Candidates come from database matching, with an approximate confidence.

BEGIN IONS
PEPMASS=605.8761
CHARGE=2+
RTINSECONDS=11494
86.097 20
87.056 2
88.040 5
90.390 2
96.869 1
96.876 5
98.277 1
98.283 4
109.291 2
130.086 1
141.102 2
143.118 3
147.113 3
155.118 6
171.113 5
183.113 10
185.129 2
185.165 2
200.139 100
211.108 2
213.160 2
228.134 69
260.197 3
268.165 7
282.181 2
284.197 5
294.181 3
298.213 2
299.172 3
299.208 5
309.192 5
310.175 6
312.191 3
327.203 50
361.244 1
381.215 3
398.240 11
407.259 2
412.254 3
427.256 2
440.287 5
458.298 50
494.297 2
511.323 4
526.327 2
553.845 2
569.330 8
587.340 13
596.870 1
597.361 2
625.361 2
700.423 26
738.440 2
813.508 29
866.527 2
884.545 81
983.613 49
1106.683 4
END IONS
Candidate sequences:
#1 NLVALLEPTLK - 99%
Modifications: none
Molecular formula: C56H99N13O16
Monoisotopic mass: 1209.7333 Da
Share of listed intensity explained: 90%
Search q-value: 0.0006
Peak identities: 200.139 -> a2 | 884.545 -> y8 | 228.134 -> b2 | 327.203 -> b3 | 458.298 -> y4 | 983.613 -> y9 | 813.508 -> y7 | 700.423 -> y6 | 86.097 -> imm. L/I | 587.340 -> y5 | 398.240 -> b4 | 569.330 -> y5-H2O | 310.175 -> b3-NH3 | 171.113 -> internal-VA | 309.192 -> b3-H2O | 440.287 -> y4-H2O | 299.208 -> a3 | 284.197 -> internal-LVA | 511.323 -> b5 | 294.181 -> internal-PTL-H2O | 147.113 -> y1 | 312.191 -> internal-PTL | 381.215 -> b4-NH3 | 260.197 -> y2 | 143.118 -> internal-VA-CO | 87.056 -> a1 | 185.165 -> internal-LV-CO | 427.256 -> internal-ALLE | 494.297 -> b5-NH3 | 407.259 -> y7 2+ | 185.129 -> internal-AL | 211.108 -> b2-NH3 | 298.213 -> internal-ALL | 213.160 -> internal-LV | 866.527 -> y8-H2O | 597.361 -> p-NH3 2+ | 361.244 -> y3 | 596.870 -> p-H2O 2+ | 130.086 -> y1-NH3

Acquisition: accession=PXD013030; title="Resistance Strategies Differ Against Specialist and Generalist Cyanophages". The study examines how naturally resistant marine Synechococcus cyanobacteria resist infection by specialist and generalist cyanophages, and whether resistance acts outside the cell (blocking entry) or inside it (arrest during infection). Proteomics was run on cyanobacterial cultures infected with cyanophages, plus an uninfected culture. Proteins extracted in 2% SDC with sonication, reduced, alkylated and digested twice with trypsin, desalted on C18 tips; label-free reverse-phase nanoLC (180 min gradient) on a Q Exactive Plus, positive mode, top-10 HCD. Sample details: organism: Synechococcus; treatment: cyanophage infection. Digest: trypsin. Tandem mass spectra were obtained by HCD.